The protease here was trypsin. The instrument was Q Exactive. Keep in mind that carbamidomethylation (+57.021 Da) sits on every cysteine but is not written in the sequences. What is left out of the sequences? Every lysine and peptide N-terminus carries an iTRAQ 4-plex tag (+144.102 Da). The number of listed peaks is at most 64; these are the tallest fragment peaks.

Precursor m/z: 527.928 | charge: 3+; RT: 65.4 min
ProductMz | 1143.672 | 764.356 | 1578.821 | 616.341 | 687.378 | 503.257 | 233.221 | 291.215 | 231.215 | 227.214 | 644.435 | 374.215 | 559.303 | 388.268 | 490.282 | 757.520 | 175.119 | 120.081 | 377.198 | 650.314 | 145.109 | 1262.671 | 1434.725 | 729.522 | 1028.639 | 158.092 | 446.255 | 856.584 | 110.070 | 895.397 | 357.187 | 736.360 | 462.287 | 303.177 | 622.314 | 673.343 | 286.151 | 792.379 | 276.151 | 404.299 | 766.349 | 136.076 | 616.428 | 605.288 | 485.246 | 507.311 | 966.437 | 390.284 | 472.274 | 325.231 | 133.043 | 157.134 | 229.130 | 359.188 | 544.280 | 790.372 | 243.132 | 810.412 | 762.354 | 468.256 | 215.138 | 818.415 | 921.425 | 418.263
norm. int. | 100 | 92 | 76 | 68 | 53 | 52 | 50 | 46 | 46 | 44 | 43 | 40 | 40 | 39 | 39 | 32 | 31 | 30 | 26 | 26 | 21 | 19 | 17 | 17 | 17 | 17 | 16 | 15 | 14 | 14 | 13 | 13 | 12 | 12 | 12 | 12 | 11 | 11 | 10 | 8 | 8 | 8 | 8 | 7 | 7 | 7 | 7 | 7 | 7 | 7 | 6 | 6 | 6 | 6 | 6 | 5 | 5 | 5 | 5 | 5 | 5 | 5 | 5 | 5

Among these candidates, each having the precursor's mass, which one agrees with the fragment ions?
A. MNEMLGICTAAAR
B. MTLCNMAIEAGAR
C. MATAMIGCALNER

Option B, MTLCNMAIEAGAR.

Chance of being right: 0.99
Interpreted peaks: 133.04 = imm C(cam), 145.11 = tag ion, 158.09 = y1-17, 175.12 = y1, 229.13 = y2-17, 276.15 = b1, 286.15 = y3-17, 303.18 = y3, 357.19 = y4-17, 359.19 = b2-18, 374.22 = y4, 377.20 = b2, 462.29 = a3, 472.27 = b3-18, 485.25 = y5-18, 490.28 = b3, 503.26 = y5, 616.34 = y6, 622.31 = a4, 650.31 = b4, 687.38 = y7, 736.36 = a5, 764.36 = b5, 818.42 = y8, 895.40 = b6, 966.44 = b7